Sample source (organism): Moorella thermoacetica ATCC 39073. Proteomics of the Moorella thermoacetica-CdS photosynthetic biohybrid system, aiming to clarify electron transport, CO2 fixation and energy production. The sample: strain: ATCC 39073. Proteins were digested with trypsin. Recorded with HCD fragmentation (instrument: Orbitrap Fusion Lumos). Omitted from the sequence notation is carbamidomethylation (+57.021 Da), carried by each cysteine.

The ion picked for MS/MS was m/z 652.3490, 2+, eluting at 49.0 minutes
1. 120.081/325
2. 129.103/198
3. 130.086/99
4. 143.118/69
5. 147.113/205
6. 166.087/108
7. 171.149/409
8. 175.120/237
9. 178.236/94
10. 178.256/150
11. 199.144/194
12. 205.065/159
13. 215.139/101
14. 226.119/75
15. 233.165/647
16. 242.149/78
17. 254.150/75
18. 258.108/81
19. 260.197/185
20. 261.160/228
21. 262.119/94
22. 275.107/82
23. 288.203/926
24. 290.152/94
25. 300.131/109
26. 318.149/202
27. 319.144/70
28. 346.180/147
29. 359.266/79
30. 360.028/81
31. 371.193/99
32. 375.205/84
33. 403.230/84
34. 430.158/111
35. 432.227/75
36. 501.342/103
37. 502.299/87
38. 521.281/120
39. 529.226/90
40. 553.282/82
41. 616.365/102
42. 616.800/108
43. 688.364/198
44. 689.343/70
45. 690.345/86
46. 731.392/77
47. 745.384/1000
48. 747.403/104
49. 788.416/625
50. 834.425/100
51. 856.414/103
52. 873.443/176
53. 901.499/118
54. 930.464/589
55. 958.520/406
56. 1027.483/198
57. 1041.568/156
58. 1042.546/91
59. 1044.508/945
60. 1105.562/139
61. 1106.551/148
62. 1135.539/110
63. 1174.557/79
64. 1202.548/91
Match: VVM[+15.9949]GIGDDAAVLK (confidence 99%)
Mods: oxidation on M3 | Elemental formula: C56H98N14O19S | Calculated mass: 1302.6853 Da | Precursor error: -1.4 ppm | Cleavages seen: 10 of 12 | Observed mass: 1302.683 Da | Residues whose order the peaks leave open: none
Peak assignments:
mz,ion
1044.508,b11
788.416,y8
171.149,a2
958.520,y10
147.113,y1
318.149,internal M[+15.9949]GI
129.103,y1-18
199.144,b2
260.197,y2
346.180,b3
1105.562,y11
521.281,y11-64(2+)
901.499,y9
501.342,y5
616.365,y6
130.086,y1-17
553.282,y11(2+)
258.108,internal DAA
359.266,y3
242.149,internal AAV
731.392,y7
Likely also present: LFNGQGGEVDIR/2 at m/z 652.83, with y1 175.120, b2 261.160, y2 288.203, b3 375.205, y3 403.230, b4 432.227, y4 502.299, y6 688.364, y7 745.384, y8 873.443, y9 930.464